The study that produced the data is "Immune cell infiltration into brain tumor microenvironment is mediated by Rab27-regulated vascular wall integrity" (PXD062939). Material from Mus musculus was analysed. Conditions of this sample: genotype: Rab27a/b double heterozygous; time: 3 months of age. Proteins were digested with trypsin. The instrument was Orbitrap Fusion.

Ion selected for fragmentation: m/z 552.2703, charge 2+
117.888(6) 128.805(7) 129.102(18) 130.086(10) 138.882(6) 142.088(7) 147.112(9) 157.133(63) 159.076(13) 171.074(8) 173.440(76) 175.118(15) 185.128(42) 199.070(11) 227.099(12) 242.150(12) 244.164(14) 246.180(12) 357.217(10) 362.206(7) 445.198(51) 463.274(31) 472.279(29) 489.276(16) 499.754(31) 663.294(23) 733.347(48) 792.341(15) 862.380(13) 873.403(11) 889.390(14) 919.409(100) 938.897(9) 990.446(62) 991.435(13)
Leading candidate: LAGES(+27.99)ESNLR
Match probability: 0.85
PTMs: formylation on S5
Elemental formula: C44H74N14O19
Monoisotopic mass: 1102.5255 Da
Mass error: +0.5 ppm
Bond coverage: 6 of 9
Species: Mus musculus
Measured neutral mass: 1102.526 Da
Order not fixed by the main ion series: S5-E6, S7-L9
Fragment annotation: 175.118 y1, 489.276 y4, 733.347 y6, 862.380 y7, 919.409 y8, 990.446 y9, 185.128 b2, 242.150 b3, 157.133 a2